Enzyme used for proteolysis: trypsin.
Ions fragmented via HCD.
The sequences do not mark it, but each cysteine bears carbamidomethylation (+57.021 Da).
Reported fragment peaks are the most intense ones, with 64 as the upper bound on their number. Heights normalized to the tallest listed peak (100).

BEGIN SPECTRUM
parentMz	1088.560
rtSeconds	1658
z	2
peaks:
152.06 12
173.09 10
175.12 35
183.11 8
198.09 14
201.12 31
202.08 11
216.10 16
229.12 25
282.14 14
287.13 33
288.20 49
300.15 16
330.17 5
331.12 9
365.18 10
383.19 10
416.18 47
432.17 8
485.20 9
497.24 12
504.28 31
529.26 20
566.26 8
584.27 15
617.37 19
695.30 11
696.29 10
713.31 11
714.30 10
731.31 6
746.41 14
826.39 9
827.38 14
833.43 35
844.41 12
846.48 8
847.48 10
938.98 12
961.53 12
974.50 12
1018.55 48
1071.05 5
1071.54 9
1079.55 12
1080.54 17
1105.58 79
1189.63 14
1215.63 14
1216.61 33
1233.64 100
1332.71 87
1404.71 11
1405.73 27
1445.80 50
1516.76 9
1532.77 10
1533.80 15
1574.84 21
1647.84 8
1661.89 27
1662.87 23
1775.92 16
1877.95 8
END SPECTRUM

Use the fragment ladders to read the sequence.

The precursor m/z of 1088.560 at charge 2+ translates to a neutral mass of 2175.105 Da.

Series: y; read from: C-terminus; start: water plus a proton (19.018):
y1 175.12: +156.10 = R
y2 288.20: +113.08 = L/I
y4 504.28: +216.08 = a gap that could be D + T, or E + S
y5 617.37: +113.09 = L/I
y6 746.41: +129.04 = E
y7 833.43: +87.02 = S
y8 961.53: +128.10 = K
y9 1018.55: +57.02 = G
y10 1105.58: +87.03 = S
y11 1233.64: +128.06 = Q
y12 1332.71: +99.07 = V
y13 1445.80: +113.09 = L/I
y14 1574.84: +129.04 = E
y15 1661.89: +87.05 = S
y16 1775.92: +114.03 = N
Gap between the last y ion and the whole peptide (MH+): 400.19 = an open gap

From the N-terminus, the b series, with one proton (1.007) as its origin:
b2 229.12: +228.11 = a gap that could be D + L/I, or E + V, or M + P
b3 300.15: +71.03 = A
b 731.31: +431.16 = an open gap
b 844.41: +113.10 = L/I
b 1071.54: +227.13 = a gap that could be A + R, or L/I + N, or Q + V

b 300.15 plus y 1775.92 differs from the neutral mass plus two protons by 101.05 = T

Sequence with mass gaps: [228.11 Da]ATNSELVQSGKSEL[216.08 Da]LR. Leu and Ile weigh the same, so both are written L.

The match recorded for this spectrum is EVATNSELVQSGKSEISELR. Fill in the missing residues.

- EV: calculated 228.111, observed 228.11
- SE: calculated 216.075, observed 216.08
The peptide's calculated mass is 2175.102 Da.

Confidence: near certain
Annotation: 173.09 (internal AT); 175.12 (y1); 198.09 (internal TN-H2O); 201.12 (a2); 202.08 (internal NS); 216.10 (internal TN); 229.12 (b2); 282.14 (b3-H2O); 287.13 (internal ATN); 288.20 (y2); 300.15 (b3); 330.17 (internal SEL); 331.12 (internal NSE); 383.19 (b4-H2O); 432.17 (internal TNSE); 497.24 (b5-H2O); 504.28 (y4); 584.27 (b6-H2O); 617.37 (y5); 713.31 (b7-H2O); 714.30 (b7-NH3); 731.31 (b7); 746.41 (y6); 826.39 (b8-H2O); 827.38 (b8-NH3); 833.43 (y7); 844.41 (b8); 938.98 (y17++); 961.53 (y8); 974.50 (y18++); 1018.55 (y9); 1071.54 (b10); 1079.55 (precursor-H2O++); 1105.58 (y10); 1215.63 (y11-H2O); 1216.61 (y11-NH3); 1233.64 (y11); 1332.71 (y12); 1445.80 (y13); 1574.84 (y14); 1661.89 (y15); 1775.92 (y16)